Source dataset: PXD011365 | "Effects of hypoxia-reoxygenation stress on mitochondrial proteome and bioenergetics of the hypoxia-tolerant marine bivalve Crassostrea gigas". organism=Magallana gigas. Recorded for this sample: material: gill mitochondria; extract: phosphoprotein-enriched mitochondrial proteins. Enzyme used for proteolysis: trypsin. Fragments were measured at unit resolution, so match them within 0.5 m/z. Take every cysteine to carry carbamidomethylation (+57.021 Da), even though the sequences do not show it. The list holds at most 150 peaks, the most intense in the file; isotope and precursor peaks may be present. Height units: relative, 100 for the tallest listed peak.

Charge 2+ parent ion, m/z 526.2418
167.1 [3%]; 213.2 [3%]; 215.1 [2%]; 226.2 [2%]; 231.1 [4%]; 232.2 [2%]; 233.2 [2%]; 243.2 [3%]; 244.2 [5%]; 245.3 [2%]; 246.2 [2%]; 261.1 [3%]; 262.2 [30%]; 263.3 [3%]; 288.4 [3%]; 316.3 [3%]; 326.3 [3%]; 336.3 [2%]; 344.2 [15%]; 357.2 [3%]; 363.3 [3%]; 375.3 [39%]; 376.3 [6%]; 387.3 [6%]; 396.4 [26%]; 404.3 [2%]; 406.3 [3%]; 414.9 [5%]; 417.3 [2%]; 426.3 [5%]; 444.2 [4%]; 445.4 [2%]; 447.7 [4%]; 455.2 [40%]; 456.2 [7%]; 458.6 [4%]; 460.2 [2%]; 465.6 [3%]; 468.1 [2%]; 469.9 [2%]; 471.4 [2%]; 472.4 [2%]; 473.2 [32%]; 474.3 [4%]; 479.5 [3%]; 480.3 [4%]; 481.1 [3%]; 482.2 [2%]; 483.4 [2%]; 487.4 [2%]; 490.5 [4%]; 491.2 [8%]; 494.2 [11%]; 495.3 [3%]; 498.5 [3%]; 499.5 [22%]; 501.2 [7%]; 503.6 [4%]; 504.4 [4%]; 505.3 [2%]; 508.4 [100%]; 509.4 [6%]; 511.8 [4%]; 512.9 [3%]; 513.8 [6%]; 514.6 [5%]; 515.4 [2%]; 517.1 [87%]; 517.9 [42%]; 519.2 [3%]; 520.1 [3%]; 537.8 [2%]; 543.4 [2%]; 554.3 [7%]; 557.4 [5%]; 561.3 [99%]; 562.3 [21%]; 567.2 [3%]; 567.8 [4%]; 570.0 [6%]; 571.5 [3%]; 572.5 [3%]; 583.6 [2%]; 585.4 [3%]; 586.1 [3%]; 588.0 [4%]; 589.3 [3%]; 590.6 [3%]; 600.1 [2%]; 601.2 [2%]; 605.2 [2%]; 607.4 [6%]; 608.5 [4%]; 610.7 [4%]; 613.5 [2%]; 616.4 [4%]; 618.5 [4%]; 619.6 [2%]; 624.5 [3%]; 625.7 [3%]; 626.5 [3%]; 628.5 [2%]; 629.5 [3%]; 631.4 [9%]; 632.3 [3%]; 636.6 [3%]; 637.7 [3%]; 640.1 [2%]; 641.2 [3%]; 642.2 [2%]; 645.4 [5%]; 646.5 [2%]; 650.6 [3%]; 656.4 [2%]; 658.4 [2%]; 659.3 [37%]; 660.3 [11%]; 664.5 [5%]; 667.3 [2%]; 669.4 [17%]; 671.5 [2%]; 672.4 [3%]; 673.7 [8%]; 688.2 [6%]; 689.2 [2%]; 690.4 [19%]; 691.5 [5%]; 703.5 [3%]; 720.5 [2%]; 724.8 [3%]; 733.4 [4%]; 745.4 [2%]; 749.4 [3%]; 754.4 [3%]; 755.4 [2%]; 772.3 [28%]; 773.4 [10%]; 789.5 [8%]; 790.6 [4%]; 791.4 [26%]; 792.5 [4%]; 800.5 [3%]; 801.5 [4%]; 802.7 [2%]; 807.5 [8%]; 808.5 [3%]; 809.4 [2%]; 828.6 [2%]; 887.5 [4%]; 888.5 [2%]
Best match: EMTEWLDK, firm
Elemental formula: C46H70N10O16S
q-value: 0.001
Stretches of unproven order: E1-M2, D7-K8
Marked peaks: y4 (561.3); parent-H2O++ (517.1); y3 (375.3); b5-H2O (659.3); b4-H2O (473.2); y2 (262.2); b6-H2O (772.3); y6 (791.4); y6++ (396.4); y4 iso1 (562.3); y5 (690.4); b3-H2O (344.2); b5-H2O iso1 (660.3); b4 (491.2); y3 iso1 (376.3); y5 iso1 (691.5); b4-H2O iso1 (474.3); y6 iso1 (792.5); b2 (261.1); y4-H2O (543.4)